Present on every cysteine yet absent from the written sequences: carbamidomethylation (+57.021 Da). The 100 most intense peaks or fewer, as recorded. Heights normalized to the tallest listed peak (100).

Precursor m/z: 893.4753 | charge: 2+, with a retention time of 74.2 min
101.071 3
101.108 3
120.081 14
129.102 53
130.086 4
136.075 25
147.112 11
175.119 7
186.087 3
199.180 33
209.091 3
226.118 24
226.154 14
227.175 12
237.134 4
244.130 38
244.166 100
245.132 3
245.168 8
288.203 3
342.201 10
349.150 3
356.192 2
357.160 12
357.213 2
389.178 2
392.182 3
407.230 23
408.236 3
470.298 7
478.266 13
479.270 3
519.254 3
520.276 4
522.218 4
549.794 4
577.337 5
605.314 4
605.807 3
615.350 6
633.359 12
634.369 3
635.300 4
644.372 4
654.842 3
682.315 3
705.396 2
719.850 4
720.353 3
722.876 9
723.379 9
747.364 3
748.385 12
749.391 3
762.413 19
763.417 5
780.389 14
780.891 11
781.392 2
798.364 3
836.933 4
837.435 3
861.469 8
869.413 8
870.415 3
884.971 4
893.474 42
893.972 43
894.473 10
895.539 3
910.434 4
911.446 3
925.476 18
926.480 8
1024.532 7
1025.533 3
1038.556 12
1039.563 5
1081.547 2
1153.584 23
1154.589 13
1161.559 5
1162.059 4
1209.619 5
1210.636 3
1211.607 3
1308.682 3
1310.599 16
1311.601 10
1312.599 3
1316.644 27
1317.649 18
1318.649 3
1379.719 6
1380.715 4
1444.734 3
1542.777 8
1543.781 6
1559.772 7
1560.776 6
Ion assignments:
101.071  immonium Q
101.108  immonium K
129.102  y1-H2O
130.086  y1-NH3
136.075  immonium Y
147.112  y1
186.087  internal GQ
199.180  a2
226.154  y2-H2O
227.175  b2
244.130  internal DK
244.166  y2
245.132  internal DK iso1
245.168  y2 iso1
342.201  b3
349.150  internal YGQ
356.192  internal GQVA
357.213  internal IDK
392.182  internal YDL
407.230  y3
408.236  y3 iso1
470.298  b4
478.266  y4
479.270  y4 iso1
520.276  internal IDKY
522.218  internal DKYD
577.337  y5
605.314  b10++
615.350  b5-H2O
633.359  b5
654.842  b11++
705.396  y6
722.876  y12++
723.379  y12++ iso1
748.385  b6
749.391  b6 iso1
762.413  y7
763.417  y7 iso1
780.389  y13++
780.891  y13++ iso1
781.392  y13++ iso2
836.933  y14++
837.435  y14++ iso1
861.469  b7
884.971  precursor-NH3++
893.474  precursor++
893.972  precursor++ iso1
894.473  precursor++ iso2
925.476  y8
926.480  y8 iso1
1024.532  b8
1025.533  b8 iso1
1038.556  y9
1039.563  y9 iso1
1081.547  b9
1153.584  y10
1154.589  y10 iso1
1209.619  b10
1308.682  b11
1316.644  y11
1317.649  y11 iso1
1318.649  y11 iso2
1379.719  b12
1380.715  b12 iso1
1444.734  y12
1542.777  b13
1543.781  b13 iso1
1559.772  y13
1560.776  y13 iso1
Candidate: LIDKYDLYGQVAYPK (confidence 99%)
Elemental formula: C85H128N18O24; Error: +0.6 ppm; Bonds covered: 14 of 14; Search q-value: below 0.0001; Order not shown by the fragments: none

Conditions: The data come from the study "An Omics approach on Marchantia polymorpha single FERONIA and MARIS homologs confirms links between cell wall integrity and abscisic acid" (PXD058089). Species sampled: Marchantia polymorpha. Sample conditions: run type: fraction series; material: thallus with rhizoids; pooled conditions: Tak-1, Tak-2, Mpfer-1, Mpmri-1; extract: strong cation exchange fractionation; fraction: SCX fraction 8. Digestion protease: trypsin. Instrument = Q Exactive Plus; fragmentation = HCD.